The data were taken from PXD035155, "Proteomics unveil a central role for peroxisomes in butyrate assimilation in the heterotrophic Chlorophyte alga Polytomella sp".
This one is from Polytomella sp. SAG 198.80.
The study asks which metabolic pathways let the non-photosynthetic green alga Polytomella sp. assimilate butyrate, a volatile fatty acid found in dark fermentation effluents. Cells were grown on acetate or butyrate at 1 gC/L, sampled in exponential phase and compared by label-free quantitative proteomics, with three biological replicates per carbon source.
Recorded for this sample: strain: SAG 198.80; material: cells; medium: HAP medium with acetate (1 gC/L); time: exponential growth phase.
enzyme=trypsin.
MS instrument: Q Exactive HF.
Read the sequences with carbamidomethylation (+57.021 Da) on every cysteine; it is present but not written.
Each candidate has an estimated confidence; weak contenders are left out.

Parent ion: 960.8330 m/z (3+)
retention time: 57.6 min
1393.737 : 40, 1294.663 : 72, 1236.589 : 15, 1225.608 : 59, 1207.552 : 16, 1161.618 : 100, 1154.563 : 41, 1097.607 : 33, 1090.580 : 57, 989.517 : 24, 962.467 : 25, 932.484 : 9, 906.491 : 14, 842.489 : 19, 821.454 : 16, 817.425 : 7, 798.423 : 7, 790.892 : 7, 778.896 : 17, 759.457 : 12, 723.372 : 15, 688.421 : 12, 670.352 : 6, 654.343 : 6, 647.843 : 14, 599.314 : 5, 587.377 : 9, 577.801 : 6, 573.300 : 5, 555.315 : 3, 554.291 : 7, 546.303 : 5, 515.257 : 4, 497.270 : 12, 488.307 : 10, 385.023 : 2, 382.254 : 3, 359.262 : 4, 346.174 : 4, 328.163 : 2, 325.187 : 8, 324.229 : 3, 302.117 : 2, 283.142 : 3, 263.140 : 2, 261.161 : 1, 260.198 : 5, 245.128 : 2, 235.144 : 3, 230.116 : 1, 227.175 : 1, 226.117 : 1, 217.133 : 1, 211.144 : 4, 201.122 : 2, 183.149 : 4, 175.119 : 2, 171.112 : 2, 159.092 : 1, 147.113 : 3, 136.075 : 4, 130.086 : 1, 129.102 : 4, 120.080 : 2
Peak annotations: 120.08 immonium F | 129.10 y1-H2O+ | 130.09 y1-NH3+ | 136.08 immonium Y | 147.11 y1+ | 171.11 int. VA | 183.15 int. PI-CO | 201.12 int. TV | 211.14 int. PI | 217.13 int. PF-CO | 235.14 int. VY-CO | 245.13 int. PF | 260.20 y2+ | 263.14 int. VY | 283.14 b3-H2O+ | 325.19 int. PIN | 328.16 int. PFT-H2O | 346.17 int. PFT | 359.26 y3+ | 488.31 y4+ | 497.27 b5+ | 573.30 int. PFTAGV | 577.80 y10++ | 587.38 y5+ | 647.84 b13++ | 654.34 y12-NH3++ | 670.35 int. PINPFT | 688.42 y6+ | 759.46 y7+ | 778.90 b15++ | 821.45 b8+ | 842.49 y8-CH4SO+ | 906.49 y8+ | 1090.58 y10-CH4SO+ | 1154.56 y10+ | 1161.62 y11-CH4SO+ | 1225.61 y11+ | 1294.66 b13+ | 1393.74 b14+
ID: GDKPVPINPFTAGVYVATM[+15.9949]M[+15.9949]ATVEVLK, near certain
Mods: oxidation on M19 and oxidation on M20
Chemical formula: C130H210N30O39S2
Error: -1.4 ppm
Explained intensity: 75%
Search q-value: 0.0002
Measured neutral mass: 2879.477 Da